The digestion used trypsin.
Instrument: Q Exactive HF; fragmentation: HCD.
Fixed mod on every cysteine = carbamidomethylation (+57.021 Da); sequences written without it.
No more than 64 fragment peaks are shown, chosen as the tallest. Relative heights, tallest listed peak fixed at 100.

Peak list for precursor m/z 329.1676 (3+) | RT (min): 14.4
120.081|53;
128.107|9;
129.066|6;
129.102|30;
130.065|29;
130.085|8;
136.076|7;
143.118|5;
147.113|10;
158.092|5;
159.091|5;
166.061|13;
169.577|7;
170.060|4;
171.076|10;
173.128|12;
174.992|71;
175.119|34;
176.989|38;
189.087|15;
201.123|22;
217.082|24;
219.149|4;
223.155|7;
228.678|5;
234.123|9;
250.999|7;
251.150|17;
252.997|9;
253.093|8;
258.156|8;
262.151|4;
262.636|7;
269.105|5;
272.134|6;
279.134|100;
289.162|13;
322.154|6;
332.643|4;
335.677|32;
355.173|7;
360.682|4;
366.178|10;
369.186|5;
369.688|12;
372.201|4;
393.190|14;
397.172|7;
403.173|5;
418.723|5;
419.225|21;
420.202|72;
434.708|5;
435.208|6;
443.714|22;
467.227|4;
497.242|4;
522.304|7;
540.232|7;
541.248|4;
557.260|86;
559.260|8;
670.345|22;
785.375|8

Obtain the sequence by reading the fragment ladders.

With a charge of 3+, the precursor at m/z 329.1676 amounts to 984.481 Da as a neutral molecule.

y series from the C-terminal end, starting value H2O + H+ (19.018):
y1 175.119: +156.101 = R
y2 289.162: +114.043 = N
y3 420.202: +131.040 = M
y4 557.260: +137.058 = H
y5 670.345: +113.085 = L/I
y6 785.375: +115.030 = D
Spacing between the final y ion and MH+: 200.11 = maybe L/I + S, or T + V; order not shown

Putting the steps together: [200.11 Da]DLHMNR. This is not a full sequence. L is written for L/I.

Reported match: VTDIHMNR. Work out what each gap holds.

Gap 200.11 -> VT (200.116)
The peptide's calculated mass is 984.481 Da.

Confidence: firm
Matched peaks:
ion	m/z
y1-NH3	158.092
a2	173.128
y1	175.119
internal-TD-CO	189.087
b2	201.123
internal-TD	217.082
internal-IH-CO	223.155
internal-IH	251.150
internal-HM	269.105
y2-NH3	272.134
y4(2+)	279.134
y2	289.162
y5(2+)	335.677
internal-DIH	366.178
y6(2+)	393.190
y3-NH3	403.173
y3	420.202
y7-H2O(2+)	434.708
y7-H2O(2+) isotope	435.208
y7(2+)	443.714
internal-TDIH	467.227
y4-NH3	540.232
y4	557.260
y5	670.345
y6	785.375